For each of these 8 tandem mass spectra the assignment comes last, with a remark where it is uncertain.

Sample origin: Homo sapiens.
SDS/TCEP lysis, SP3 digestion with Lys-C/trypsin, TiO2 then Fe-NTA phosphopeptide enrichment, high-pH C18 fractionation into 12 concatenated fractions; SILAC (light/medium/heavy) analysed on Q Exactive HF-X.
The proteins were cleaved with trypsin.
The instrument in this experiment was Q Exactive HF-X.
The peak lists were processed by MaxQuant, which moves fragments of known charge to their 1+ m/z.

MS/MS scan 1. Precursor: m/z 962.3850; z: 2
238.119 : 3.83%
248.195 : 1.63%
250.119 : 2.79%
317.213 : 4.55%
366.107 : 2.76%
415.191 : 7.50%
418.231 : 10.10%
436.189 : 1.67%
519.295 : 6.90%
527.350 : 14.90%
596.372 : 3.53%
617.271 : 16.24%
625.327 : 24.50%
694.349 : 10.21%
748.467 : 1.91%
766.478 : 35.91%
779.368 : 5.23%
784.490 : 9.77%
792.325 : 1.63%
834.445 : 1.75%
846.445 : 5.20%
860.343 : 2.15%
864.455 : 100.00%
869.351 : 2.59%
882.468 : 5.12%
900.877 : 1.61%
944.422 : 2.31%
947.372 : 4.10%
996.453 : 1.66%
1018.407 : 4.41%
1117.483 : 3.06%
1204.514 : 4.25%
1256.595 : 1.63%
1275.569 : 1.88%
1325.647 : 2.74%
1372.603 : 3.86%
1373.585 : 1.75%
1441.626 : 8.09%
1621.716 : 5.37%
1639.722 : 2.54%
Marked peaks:
* 418.23 = y4
* 860.34 = y8
* 869.35 = y17^2+
* 947.37 = y9
* 1018.41 = y10
* 1117.48 = y11
* 1204.51 = y12
* 1275.57 = y13
* 1372.60 = y14
* 1373.59 = y14 isotope
* 1441.63 = y15-98
* 1639.72 = y17-98
Sequences that fit: {"DAPTS[+79.9663]PASVASSSS[+79.9663]TPSSK": 0.30, "DAPTS[+79.9663]PASVASS[+79.9663]SSTPSSK": 0.20, "DAPTS[+79.9663]PASVASSS[+79.9663]STPSSK": 0.20, "DAPTS[+79.9663]PASVASSSST[+79.9663]PSSK": 0.15}
The peaks do not settle the modification site.
Neutral mass: 1922.755 Da

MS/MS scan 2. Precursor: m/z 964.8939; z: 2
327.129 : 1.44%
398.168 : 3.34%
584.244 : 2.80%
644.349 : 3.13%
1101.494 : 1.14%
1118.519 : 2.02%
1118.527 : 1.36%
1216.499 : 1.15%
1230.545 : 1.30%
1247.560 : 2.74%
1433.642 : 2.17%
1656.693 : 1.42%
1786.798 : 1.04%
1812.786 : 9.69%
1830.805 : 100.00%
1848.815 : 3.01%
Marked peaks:
* 327.13 = b3
* 398.17 = b4
* 584.24 = b5
* 644.35 = y5
* 1118.52 = y9-98
* 1216.50 = y9
* 1247.56 = y10-98
* 1433.64 = y11-98
* 1656.69 = b14-98
Sequences that fit: {"[-17.0265]-QNTAWEFEES[+79.9663]PRSER": 0.85}
Cleavages seen: 5 of 14
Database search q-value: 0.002
Neutral mass: 1927.773 Da
Order not fixed by the main ion series: Q1-T3, F7-S10, P11-R15

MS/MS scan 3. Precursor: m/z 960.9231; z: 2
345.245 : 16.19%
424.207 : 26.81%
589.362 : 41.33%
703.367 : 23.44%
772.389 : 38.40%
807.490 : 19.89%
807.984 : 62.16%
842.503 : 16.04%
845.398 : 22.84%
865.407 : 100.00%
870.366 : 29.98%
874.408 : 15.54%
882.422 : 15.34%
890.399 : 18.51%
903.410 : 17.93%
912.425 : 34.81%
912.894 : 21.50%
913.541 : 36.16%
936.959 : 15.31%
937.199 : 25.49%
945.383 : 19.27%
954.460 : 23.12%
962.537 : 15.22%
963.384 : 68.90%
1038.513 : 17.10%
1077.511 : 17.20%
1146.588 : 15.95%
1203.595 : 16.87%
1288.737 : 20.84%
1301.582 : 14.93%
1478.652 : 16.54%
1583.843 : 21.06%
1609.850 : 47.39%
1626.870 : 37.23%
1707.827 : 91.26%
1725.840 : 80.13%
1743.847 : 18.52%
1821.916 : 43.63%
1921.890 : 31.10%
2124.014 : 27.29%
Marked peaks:
* 845.40 = b9
* 865.41 = y8-98
* 945.38 = y8-18
* 963.38 = y8
* 1038.51 = b11-17
* 1146.59 = y11-98
* 1203.60 = y12-98
* 1301.58 = y12
Sequences that fit: {"FSDQAAGPAIPTSNSYS[+79.9663]K": 0.20, "FSDQAAGPAIPTSNS[+79.9663]YSK": 0.20, "FSDQAAGPAIPTS[+79.9663]NSYSK": 0.15}
The peaks do not settle the modification site.
Neutral mass: 1919.832 Da

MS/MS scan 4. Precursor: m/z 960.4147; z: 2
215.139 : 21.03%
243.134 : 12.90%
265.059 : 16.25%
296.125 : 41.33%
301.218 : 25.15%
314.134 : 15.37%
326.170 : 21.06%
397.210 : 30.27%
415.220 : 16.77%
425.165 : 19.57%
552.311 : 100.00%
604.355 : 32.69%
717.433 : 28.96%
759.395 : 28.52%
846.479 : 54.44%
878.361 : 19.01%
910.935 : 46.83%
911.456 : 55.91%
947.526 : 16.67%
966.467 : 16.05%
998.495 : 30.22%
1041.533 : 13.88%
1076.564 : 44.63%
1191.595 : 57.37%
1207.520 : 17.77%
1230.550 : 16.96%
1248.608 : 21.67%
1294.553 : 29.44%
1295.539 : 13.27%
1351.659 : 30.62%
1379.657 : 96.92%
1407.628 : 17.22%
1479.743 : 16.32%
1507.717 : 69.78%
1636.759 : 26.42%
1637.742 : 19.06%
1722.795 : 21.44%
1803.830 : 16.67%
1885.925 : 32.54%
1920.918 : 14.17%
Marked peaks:
* 215.14 = a2
* 243.13 = b2
* 326.17 = b3-18
* 397.21 = b4-18
* 415.22 = b4
* 878.36 = y7-98
* 911.46 = p-98^2+
* 1207.52 = y10-98
* 1294.55 = y11-98
* 1295.54 = y11-98 isotope
* 1407.63 = y12-98
Sequences that fit: {"EITALSSEIES[+79.9663]EQEM[+15.9949]K": 0.75, "EITALSS[+79.9663]EIESEQEM[+15.9949]K": 0.10}
The peaks do not settle the modification site.
Neutral mass: 1918.815 Da

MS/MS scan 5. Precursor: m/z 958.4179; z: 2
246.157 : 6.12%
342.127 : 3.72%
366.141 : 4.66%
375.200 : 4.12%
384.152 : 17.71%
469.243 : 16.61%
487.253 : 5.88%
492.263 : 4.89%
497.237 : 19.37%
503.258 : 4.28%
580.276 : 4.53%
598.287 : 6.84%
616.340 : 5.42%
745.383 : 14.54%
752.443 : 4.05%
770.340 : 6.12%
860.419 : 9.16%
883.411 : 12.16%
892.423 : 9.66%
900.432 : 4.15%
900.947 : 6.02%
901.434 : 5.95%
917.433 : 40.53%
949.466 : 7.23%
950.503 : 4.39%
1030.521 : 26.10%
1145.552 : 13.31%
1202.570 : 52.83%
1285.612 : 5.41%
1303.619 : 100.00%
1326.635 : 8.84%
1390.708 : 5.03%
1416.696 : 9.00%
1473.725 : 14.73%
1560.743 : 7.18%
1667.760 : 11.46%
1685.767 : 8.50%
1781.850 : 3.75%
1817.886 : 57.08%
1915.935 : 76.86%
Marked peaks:
* 246.16 = y2
* 375.20 = y3
* 503.26 = y4
* 616.34 = y5
* 745.38 = y6
* 860.42 = y7
* 901.43 = b10-98
* 917.43 = y8
* 1030.52 = y9
* 1145.55 = y10
* 1202.57 = y11
* 1285.61 = y12-18
* 1303.62 = y12
* 1416.70 = y13
* 1473.73 = y14
* 1560.74 = y15
Sequences that fit: {"S[+79.9663]STSGITGDIGDELQEAR": 0.60, "SS[+79.9663]TSGITGDIGDELQEAR": 0.25, "SST[+79.9663]SGITGDIGDELQEAR": 0.05}
The peaks do not settle the modification site.
Neutral mass: 1914.821 Da

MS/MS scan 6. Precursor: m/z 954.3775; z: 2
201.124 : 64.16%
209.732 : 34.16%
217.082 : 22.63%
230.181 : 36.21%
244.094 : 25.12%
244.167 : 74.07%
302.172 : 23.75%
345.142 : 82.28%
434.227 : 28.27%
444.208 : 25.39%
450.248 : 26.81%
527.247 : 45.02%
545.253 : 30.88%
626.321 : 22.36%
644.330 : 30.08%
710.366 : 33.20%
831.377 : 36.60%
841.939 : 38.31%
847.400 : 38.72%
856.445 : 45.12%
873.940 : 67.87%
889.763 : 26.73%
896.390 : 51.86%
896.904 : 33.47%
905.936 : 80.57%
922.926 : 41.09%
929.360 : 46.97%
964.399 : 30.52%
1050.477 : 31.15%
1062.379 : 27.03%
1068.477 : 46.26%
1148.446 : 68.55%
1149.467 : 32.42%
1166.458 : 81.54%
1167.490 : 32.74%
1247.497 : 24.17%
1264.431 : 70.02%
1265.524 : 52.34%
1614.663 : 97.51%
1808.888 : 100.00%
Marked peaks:
* 201.12 = b2
* 244.17 = y2
* 302.17 = b3
* 345.14 = TDQ internal
* 444.21 = TDQV internal
* 450.25 = y4-98
* 527.25 = b5-18
* 545.25 = b5
* 626.32 = b6-18
* 644.33 = b6
* 710.37 = y6-98
* 964.40 = y8-98
* 1062.38 = y8
* 1166.46 = y10-98
* 1264.43 = y10
* 1265.52 = y11-98
Sequences that fit: {"SITDQVSDS[+79.9663]SPYHS[+79.9663]PK": 0.50, "SITDQVSDSS[+79.9663]PYHS[+79.9663]PK": 0.45}
The peaks do not settle the modification site.
Neutral mass: 1906.740 Da

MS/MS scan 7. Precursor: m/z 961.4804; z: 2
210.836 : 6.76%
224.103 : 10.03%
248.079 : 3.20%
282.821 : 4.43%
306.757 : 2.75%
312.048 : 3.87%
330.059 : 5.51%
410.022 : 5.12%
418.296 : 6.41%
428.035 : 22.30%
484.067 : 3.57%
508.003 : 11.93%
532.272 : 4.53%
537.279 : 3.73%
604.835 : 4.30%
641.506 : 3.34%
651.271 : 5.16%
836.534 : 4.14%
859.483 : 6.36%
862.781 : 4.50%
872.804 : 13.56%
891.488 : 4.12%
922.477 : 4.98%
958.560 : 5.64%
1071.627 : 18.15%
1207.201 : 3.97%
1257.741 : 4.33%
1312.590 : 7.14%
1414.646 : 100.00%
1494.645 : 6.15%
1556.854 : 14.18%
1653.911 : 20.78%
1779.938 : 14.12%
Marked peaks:
* 532.27 = y5
* 859.48 = y8
* 958.56 = y9
* 1071.63 = y10
* 1257.74 = y12
* 1556.85 = y15
* 1653.91 = y16
Sequences that fit: {"TS[+79.9663]PPDSSVIVTLLDQAAK": 0.60, "T[+79.9663]SPPDSSVIVTLLDQAAK": 0.25}
The peaks do not settle the modification site.
Neutral mass: 1920.946 Da

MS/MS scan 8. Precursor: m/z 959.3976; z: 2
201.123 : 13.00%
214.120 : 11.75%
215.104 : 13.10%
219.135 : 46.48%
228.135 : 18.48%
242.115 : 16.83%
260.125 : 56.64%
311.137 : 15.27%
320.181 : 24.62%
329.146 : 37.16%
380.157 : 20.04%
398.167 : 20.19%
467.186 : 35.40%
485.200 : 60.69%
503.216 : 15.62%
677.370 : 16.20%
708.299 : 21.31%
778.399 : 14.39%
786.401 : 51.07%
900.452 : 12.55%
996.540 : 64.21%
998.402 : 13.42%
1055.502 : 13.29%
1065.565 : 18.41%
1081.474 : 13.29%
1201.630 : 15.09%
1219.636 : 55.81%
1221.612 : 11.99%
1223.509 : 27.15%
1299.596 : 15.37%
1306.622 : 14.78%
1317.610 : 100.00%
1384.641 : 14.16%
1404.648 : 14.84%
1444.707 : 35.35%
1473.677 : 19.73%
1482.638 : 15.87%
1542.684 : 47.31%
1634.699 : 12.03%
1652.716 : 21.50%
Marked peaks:
* 201.12 = y2-18
* 219.14 = y2
* 242.12 = b3-18
* 260.13 = b3
* 320.18 = y3
* 329.15 = b4-18
* 503.22 = b6-98
* 677.37 = PLHSLE internal
* 786.40 = y7
* 996.54 = y9
* 1065.57 = y10-98
* 1219.64 = y12-98
* 1299.60 = y12-18
* 1317.61 = y12
* 1473.68 = y14-98
Sequences that fit: {"SATSSS[+79.9663]PGS[+79.9663]PLHSLETSL": 0.40, "SATS[+79.9663]SSPGS[+79.9663]PLHSLETSL": 0.20, "SATSS[+79.9663]SPGS[+79.9663]PLHSLETSL": 0.10, "SATSS[+79.9663]SPGS[+79.9663]PIHSLETSL": 0.10}
Neutral mass: 1916.781 Da